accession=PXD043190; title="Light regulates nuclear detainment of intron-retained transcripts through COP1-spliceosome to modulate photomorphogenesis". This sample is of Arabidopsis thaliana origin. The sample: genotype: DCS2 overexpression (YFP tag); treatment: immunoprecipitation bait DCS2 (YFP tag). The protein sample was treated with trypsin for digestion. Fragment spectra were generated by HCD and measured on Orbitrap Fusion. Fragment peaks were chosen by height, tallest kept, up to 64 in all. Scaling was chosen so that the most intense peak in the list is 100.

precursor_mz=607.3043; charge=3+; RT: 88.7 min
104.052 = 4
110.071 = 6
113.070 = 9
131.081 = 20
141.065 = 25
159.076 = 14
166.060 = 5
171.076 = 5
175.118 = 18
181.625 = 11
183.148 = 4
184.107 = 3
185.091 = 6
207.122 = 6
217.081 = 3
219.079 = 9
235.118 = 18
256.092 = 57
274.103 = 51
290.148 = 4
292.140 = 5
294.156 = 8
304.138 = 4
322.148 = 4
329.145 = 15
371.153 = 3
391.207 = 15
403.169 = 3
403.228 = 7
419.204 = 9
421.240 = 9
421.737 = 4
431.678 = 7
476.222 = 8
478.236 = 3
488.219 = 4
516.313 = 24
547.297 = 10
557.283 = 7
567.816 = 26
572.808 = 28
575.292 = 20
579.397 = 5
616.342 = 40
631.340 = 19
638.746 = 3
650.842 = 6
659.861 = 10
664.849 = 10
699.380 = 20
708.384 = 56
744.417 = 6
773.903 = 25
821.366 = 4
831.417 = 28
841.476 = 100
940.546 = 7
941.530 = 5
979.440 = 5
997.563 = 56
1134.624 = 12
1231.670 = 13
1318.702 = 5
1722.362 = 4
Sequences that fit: {"GTDMPSPHGVPIDLLDR": 0.99}
Calculated mass: 1818.8934 Da
Explained intensity: 83%
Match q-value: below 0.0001
Precursor neutral mass: 1818.891 Da
Order not fixed by the main ion series: G1-T2
Fragment assignments: 175.118 = y1, 290.148 = y2, 403.228 = y3, 516.313 = y4, 631.340 = y5, 744.417 = y6, 841.476 = y7, 421.240 = y7^2, 940.546 = y8, 997.563 = y9, 1134.624 = y10, 567.816 = y10^2, 1231.670 = y11, 616.342 = y11^2, 1318.702 = y12, 659.861 = y12^2, 708.384 = y13^2, 773.903 = y14^2, 831.417 = y15^2, 159.076 = b2, 274.103 = b3, 699.380 = y13-H2O^2, 141.065 = b2-H2O, 256.092 = b3-H2O, 403.169 = b8-H2O^2, 431.678 = b9-H2O^2, 131.081 = a2, 185.091 = internal-PS, 207.122 = internal-PH-CO, 217.081 = internal-TD, 235.118 = internal-PH, 292.140 = internal-PHG, 294.156 = internal-HGV, 304.138 = internal-SPH-H2O, 322.148 = internal-SPH, 391.207 = internal-PHGV, 419.204 = internal-PSPH, 476.222 = internal-PSPHG, 575.292 = internal-PSPHGV, 104.052 = imm. M, 110.071 = imm. H